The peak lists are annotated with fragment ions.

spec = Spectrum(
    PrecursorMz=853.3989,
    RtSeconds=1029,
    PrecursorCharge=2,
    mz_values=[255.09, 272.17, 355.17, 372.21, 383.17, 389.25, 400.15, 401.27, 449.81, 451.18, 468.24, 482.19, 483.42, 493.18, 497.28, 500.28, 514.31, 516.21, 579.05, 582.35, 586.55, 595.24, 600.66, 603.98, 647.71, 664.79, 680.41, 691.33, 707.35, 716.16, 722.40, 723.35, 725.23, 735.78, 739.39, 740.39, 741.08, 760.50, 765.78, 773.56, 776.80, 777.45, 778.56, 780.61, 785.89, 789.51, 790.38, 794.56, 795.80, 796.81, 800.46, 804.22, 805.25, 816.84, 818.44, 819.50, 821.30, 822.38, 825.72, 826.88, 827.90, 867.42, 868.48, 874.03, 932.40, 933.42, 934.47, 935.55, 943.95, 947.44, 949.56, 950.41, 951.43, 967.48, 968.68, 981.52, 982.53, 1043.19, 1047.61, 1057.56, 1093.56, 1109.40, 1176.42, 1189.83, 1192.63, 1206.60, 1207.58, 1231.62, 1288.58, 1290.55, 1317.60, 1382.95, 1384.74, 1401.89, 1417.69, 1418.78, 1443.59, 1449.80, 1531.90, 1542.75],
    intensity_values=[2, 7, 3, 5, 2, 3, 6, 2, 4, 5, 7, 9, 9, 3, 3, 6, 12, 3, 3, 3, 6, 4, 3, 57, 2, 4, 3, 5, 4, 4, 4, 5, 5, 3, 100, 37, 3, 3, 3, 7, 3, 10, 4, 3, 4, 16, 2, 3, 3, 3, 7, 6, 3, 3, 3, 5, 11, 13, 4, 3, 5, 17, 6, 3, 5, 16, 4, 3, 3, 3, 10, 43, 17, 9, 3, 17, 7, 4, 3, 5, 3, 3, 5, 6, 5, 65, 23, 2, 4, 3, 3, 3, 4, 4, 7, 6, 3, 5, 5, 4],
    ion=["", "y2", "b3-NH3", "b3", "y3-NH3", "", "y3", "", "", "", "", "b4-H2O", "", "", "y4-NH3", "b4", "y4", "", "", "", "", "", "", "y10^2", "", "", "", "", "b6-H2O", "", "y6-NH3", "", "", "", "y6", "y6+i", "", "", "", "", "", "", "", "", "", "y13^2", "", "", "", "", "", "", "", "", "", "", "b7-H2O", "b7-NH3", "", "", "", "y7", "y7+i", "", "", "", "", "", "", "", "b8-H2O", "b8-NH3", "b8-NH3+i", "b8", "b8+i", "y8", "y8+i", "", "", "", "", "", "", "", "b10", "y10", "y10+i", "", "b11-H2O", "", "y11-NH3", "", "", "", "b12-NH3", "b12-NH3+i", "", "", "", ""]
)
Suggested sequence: QENQPQNQPQNQPR
ID confidence: highly likely, 90%
Alternatives: none close
Formula: C68H108N26O26
Monoisotopic mass: 1704.7928 Da
Precursor error: -5.6 ppm
Protein match: Uncharacterized protein (mhp445, Q600L0)
Residues: 33-46
Taxon: Mesomycoplasma hyopneumoniae
Observed mass: 1704.783 Da
Residues whose order the peaks leave open: E2-N3, P5-Q6, P9-Q10, P13-R14

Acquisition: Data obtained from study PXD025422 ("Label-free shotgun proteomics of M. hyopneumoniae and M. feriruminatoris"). The study covers Mesomycoplasma hyopneumoniae 232 and Mycoplasma feriruminatoris. Washed cell pellets lysed in urea or SDS (FASP) buffer, reduced, alkylated, digested with Lys-C then trypsin, C18 desalted; nanoLC C18 120 min gradient on LTQ-Orbitrap Velos Pro, positive DDA top-20 CID. Experimental condition: strain: 232; material: cells; medium: Hayflick medium without glucose with 0.5% sodium pyruvate; time: 48 h growth. The proteins had been digested by trypsin. Peptides were fragmented with CID and the spectra were recorded on LTQ Orbitrap Velos. The fragment scans are low resolution (about ±0.5 m/z).